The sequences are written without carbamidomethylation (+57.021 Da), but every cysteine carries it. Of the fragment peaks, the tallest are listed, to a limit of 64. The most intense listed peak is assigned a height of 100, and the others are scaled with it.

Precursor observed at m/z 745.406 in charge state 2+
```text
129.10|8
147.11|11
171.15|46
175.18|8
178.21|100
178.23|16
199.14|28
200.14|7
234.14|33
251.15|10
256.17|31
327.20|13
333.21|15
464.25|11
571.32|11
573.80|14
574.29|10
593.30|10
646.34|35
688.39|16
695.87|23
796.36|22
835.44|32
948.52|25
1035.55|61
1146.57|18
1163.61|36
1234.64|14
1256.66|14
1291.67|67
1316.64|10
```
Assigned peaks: 147.11 (y1 +K), 234.14 (y2 +S), 333.21 (y3 +V), 464.25 (y4 +M), 835.44 (y6 +K(+114.04)E), 948.52 (y7 +L), 1035.55 (y8 +S), 1163.61 (y9 +Q), 1234.64 (y10 +A), 1291.67 (y11 +G), 646.34 (y11++), 695.87 (y12++ +V), 199.14 (b2 +VV), 256.17 (b3 +G), 327.20 (b4 +A), 1256.66 (b11), 129.10 (y1-H2O), 573.80 (y9-NH3++), 171.15 (a2), 571.32 (int(QSLK(+114.04)))
Proposed peptide: VVGAQSLK(+114.04)EMVSK
Match confidence: 0.99
Share of listed intensity explained: 70%
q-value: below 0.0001
From protein: 6-phosphogluconate dehydrogenase, decarboxylating (PGD, P52209)
Protein positions: 52-64
Precursor neutral mass: 1488.797 Da
Order taken from the database: K8-E9

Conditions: The sample was obtained from Homo sapiens. The sample: strain: HEK293T; material: cells; genotype: mysterin wild type overexpression; extract: K-ε-GG ubiquitin remnant peptide enrichment. The enzyme used for digestion was trypsin. Precursors were fragmented using HCD; instrument: Orbitrap Fusion Lumos.